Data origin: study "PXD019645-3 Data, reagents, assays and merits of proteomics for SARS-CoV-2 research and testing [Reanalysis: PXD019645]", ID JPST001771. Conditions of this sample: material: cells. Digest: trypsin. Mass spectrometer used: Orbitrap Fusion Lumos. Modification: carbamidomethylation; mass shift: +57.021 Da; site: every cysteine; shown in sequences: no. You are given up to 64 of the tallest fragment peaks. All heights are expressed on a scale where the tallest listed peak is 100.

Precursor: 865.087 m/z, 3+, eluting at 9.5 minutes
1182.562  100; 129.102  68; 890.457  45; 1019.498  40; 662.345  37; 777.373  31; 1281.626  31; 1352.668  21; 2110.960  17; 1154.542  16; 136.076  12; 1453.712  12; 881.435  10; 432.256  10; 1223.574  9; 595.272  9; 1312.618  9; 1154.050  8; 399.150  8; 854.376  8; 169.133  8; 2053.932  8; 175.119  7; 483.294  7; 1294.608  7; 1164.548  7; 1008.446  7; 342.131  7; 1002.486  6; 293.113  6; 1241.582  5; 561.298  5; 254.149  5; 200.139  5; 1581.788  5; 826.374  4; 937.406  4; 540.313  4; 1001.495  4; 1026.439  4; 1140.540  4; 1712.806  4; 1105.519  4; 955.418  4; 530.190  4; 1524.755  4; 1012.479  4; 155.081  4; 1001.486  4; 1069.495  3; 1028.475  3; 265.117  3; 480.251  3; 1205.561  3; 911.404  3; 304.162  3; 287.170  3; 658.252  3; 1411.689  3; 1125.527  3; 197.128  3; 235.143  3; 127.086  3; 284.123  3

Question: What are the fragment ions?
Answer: y9 1182.562, y7 890.457, y8 1019.498, y5 662.345, y6 777.373, y10 1281.626, y11 1352.668, y19 2110.960, immonium Y 136.076, y12 1453.712, b9 881.435, y3 432.256, b13-H2O 1223.574, PVGPED internal 595.272, b14 1312.618, y21++ 1154.050, GPED internal 399.150, PV-CO internal 169.133, y18 2053.932, y1 175.119, b5 483.294, b14-H2O 1294.608, y9-H2O 1164.548, PED internal 342.131, YE internal 293.113, b13 1241.582, y4 561.298, PVG internal 254.149, AK internal 200.139, y14 1581.788, b6 540.313, b12 1140.540, y15 1712.806, y20++ 1105.519, PEDMG internal 530.190, y13 1524.755, b10 1012.479, GP internal 155.081, y8-H2O 1001.486, b11 1069.495, YE-CO internal 265.117, y2 304.162, b3 287.170, b15 1411.689, PV internal 197.128, GP-CO internal 127.086, GPE internal 284.123

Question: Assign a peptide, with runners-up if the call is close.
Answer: SAKPVGPEDMGATAVYELDTEKER (99%)